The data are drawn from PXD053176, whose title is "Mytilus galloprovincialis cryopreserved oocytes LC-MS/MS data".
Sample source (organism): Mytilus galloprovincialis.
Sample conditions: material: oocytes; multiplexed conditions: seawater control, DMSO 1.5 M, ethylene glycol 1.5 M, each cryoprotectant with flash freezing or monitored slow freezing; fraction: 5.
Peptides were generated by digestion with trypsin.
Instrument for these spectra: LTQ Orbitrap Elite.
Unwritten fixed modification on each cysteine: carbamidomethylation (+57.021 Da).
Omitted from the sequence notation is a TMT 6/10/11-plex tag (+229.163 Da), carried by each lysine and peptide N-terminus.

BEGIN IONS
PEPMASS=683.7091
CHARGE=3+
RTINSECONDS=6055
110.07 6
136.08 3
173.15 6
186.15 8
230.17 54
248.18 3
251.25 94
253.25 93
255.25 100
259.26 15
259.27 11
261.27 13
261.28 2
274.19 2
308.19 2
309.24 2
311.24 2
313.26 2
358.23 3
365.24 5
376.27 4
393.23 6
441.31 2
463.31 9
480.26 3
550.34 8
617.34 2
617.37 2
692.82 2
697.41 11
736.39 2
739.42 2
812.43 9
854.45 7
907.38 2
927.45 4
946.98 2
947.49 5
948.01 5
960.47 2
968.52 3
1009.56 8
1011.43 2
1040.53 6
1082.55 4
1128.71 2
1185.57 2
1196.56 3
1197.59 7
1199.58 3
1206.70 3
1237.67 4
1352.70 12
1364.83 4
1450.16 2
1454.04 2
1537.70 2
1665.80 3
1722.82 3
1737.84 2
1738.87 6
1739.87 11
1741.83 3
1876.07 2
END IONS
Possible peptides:
1. YSGKDIDDFSSK, fairly confident
Mods: only the fixed ones; Elemental formula: C83[13C]12H148N17[15N]3O29; Calculated monoisotopic mass: 2048.1035 Da; Error: +1.0 ppm; Source protein: Hemicentin (MGAL_10B080493, A0A8B6D6P0); Precursor neutral mass: 2048.105 Da; Residues the ladder does not order: G3-D5
Fragment assignments:
* 376.27 = y1
* 463.31 = y2
* 550.34 = y3
* 697.41 = y4
* 812.43 = y5
* 927.45 = y6
* 1040.53 = y7
* 393.23 = b1
* 480.26 = b2
* 1009.56 = b5
* 1237.67 = b7
* 1352.70 = b8
* 365.24 = a1
* 136.08 = immonium Y
* 230.17 = cleaved tag